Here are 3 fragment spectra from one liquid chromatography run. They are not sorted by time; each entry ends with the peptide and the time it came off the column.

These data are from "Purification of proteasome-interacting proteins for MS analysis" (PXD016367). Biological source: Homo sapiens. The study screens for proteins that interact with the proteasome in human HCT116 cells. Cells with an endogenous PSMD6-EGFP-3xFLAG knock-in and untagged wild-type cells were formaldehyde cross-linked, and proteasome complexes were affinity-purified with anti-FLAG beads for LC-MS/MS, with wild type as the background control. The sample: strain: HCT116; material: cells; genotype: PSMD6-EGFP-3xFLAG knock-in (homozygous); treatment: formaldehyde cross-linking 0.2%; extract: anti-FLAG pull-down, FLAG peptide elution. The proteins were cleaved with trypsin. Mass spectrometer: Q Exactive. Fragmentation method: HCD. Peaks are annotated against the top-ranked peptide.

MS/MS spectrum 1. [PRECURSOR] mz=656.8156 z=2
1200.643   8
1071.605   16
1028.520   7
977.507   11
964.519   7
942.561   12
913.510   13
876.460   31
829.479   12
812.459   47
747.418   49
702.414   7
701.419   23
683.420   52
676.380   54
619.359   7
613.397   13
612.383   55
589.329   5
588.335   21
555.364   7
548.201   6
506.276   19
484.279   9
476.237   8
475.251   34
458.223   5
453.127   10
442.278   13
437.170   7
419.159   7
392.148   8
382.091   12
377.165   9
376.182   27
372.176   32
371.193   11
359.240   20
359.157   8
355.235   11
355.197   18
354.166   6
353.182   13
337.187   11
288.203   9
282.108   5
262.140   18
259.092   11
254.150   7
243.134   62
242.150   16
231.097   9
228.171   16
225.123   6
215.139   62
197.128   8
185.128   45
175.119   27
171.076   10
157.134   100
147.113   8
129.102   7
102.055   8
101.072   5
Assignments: [(175.119, "y1"), (288.203, "y2"), (359.240, "y3"), (506.276, "y4"), (619.359, "y5"), (676.380, "y6"), (747.418, "y7"), (876.460, "y8"), (977.507, "y9"), (185.128, "b2"), (437.170, "b4"), (442.278, "y4-64"), (555.364, "y5-64"), (612.383, "y6-64"), (683.420, "y7-64"), (812.459, "y8-64"), (913.510, "y9-64"), (419.159, "b4-18"), (548.201, "b5-18"), (157.134, "a2"), (242.150, "AGL internal"), (359.157, "TEAG internal"), (371.193, "EAGL internal"), (382.091, "C(triox)TE internal"), (453.127, "C(triox)TEA internal"), (102.055, "immonium E")]
Putative peptide: AIC(triox)TEAGLM(ox)ALR
Confidence: 90%
RT: 78.7 min

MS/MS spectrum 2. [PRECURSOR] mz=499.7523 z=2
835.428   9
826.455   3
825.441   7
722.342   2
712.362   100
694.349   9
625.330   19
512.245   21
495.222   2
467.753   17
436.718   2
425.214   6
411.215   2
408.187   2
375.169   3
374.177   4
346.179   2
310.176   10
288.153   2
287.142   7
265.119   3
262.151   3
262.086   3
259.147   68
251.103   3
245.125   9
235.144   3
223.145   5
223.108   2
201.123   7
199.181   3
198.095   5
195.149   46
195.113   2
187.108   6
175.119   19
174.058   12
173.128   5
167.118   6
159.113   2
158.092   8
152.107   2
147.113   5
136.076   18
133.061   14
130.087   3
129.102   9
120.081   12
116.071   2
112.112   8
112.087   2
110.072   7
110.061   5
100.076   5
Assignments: [(175.119, "y1"), (262.151, "y2"), (425.214, "y3"), (512.245, "y4"), (625.330, "y5"), (712.362, "y6"), (825.441, "y7"), (174.058, "b1"), (287.142, "b2"), (374.177, "b3"), (158.092, "y1-17"), (245.125, "y2-17"), (408.187, "y3-17"), (495.222, "y4-17"), (694.349, "y6-18"), (223.145, "b2-64"), (310.176, "b3-64"), (259.147, "a2"), (346.179, "a3"), (467.753, "parent-64^2"), (173.128, "IS-28 internal"), (201.123, "IS internal"), (223.108, "SY-28 internal"), (251.103, "SY internal"), (288.153, "SLS internal"), (112.087, "immonium R-17"), (136.076, "immonium Y")]
Putative peptide: (+26)-M(ox)ISLSYSR
Confidence: 90%
RT: 70.3 min

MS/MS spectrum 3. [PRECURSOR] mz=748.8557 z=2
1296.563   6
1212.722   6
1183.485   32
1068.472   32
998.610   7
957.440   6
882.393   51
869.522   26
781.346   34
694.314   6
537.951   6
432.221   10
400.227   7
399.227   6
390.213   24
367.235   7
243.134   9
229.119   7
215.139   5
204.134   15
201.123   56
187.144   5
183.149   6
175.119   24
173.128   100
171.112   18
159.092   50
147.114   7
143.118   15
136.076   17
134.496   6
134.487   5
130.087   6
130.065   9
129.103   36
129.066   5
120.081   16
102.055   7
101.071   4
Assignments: [(175.119, "y1"), (432.221, "y3"), (694.314, "y5"), (781.346, "y6"), (882.393, "y7"), (1068.472, "y8"), (201.123, "b2"), (173.128, "a2"), (229.119, "LD internal"), (101.071, "immonium Q"), (102.055, "immonium E"), (120.081, "immonium F"), (159.092, "immonium W")]
Putative peptide: SILDWTSFN(deam)QER
Confidence: 95%
RT: 90.9 min